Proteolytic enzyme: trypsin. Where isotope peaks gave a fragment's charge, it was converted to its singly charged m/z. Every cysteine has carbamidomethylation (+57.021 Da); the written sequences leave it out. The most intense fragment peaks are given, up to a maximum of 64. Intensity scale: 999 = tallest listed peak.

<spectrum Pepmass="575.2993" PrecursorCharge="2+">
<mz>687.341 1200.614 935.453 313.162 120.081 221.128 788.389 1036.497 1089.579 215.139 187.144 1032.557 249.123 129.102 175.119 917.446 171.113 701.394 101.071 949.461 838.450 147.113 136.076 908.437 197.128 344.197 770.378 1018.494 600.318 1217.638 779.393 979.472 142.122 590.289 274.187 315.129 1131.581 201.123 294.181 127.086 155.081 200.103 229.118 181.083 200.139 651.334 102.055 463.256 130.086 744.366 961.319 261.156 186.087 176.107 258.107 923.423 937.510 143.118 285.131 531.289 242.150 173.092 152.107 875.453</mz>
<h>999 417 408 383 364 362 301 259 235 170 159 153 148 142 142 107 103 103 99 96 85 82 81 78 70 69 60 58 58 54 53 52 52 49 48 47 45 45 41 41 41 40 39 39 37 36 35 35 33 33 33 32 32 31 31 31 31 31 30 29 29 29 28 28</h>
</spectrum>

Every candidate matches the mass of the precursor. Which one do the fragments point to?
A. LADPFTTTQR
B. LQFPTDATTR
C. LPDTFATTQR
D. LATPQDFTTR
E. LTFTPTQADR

E, LTFTPTQADR.

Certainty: confident
What each peak is: y1 175.119; y5 590.289; y6 687.341; y7 788.389; y8 935.453; y9 1036.497; b2 215.139; b4 463.256; y7-H2O 770.378; y8-H2O 917.446; y9-H2O 1018.494; b2-H2O 197.128; b3-H2O 344.197; a2 187.144; int(QA) 200.103; int(TF-CO) 221.128; int(TF) 249.123; int(QAD) 315.129; imm(Q) 101.071; imm(F) 120.081